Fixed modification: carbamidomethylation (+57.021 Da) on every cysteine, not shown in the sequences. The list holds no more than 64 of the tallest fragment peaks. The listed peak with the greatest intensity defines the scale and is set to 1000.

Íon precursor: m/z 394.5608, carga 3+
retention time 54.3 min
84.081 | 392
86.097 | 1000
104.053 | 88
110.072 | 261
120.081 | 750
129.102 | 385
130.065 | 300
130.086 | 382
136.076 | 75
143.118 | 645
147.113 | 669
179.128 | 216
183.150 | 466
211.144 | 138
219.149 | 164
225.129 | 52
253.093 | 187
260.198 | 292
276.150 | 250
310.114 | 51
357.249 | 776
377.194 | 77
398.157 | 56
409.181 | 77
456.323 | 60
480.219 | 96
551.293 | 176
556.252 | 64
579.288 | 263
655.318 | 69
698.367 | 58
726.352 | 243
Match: GLDHGVFVPLK
How sure: 0.99
PTMs: none
Formula: C56H88N14O14
Theoretical neutral mass: 1180.6604 Da
Explained intensity: 86%
Cleavages seen: 6 of 10
Source protein: Extradiol ring-cleavage dioxygenase class III enzyme subunit B domain-containing protein (DPMN_004515, A0A9D4MQG6)
Position in protein: 124-134
Organism: Dreissena polymorpha
Order taken from the database: G1-G5
Peaks accounted for: L/I immonium (86.10), y3 (357.25), F immonium (120.08), y1 (147.11), a2 (143.12), internal PL-CO (183.15), K-NH3 immonium (84.08), y1-H2O (129.10), y1-NH3 (130.09), y2 (260.20), b6 (579.29), H immonium (110.07), b7 (726.35), y3(2+) (179.13), internal DH (253.09), a6 (551.29), internal PL (211.14), b5 (480.22), internal DHGV (409.18), y4 (456.32), internal DHG (310.11)

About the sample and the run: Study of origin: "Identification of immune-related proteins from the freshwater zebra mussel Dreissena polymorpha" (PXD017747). Material from Dreissena polymorpha was analysed. The protease used was trypsin. Mass spectrometer: Q Exactive HF.